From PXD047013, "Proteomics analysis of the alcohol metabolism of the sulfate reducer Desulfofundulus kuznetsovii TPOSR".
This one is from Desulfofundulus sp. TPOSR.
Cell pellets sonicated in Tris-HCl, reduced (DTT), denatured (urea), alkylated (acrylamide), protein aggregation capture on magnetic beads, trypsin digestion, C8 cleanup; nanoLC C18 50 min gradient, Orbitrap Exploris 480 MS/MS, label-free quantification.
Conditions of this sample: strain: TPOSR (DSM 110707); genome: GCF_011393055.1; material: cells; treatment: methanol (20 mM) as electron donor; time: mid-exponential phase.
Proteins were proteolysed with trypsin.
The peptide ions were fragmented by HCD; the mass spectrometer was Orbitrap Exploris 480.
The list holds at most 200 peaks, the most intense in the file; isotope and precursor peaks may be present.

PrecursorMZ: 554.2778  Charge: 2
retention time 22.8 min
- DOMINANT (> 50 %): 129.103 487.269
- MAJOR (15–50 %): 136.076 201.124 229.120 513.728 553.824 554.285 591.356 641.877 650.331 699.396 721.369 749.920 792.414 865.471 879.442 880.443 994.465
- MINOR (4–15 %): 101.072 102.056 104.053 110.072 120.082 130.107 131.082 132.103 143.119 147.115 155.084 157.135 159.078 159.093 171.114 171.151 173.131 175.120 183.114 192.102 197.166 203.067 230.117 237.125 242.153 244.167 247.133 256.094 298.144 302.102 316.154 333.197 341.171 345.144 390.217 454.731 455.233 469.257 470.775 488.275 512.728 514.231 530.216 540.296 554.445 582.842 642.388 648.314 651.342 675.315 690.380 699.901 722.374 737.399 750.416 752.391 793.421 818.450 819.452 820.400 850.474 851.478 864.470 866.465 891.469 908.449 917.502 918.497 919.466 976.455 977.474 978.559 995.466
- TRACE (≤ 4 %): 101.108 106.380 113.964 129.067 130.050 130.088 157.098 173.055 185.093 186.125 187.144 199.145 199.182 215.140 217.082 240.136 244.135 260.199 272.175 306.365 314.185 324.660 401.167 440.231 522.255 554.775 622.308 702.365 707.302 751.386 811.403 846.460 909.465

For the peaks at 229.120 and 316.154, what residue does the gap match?
Spacing 87.034 -> serine (S), residue mass 87.032.

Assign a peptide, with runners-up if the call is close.
LDSAAYPGWK
Probability correct: 0.99
Close rivals: -

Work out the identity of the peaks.
m/z 147.115: y1
m/z 333.197: y2
m/z 390.217: y3
m/z 487.269: y4
m/z 650.331: y5
m/z 721.369: y6
m/z 792.414: y7
m/z 879.442: y8
m/z 440.231: y8++
m/z 994.465: y9
m/z 229.120: b2
m/z 316.154: b3
m/z 129.103: y1-H2O
m/z 130.088: y1-NH3
m/z 469.257: y4-H2O
m/z 976.455: y9-H2O
m/z 298.144: b3-H2O
m/z 201.124: a2
m/z 230.117: internal SAA
m/z 345.144: internal DSAA
m/z 101.108: immonium K
m/z 136.076: immonium Y
m/z 159.093: immonium W
m/z 130.107: y1-H2O M+1
m/z 488.275: y4 M+1
m/z 722.374: y6 M+1
m/z 793.421: y7 M+1
m/z 880.443: y8 M+1
m/z 995.466: y9 M+1

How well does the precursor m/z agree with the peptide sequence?
Error +1.3 ppm vs. calculated m/z 554.2771.

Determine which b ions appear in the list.
b2 and b3.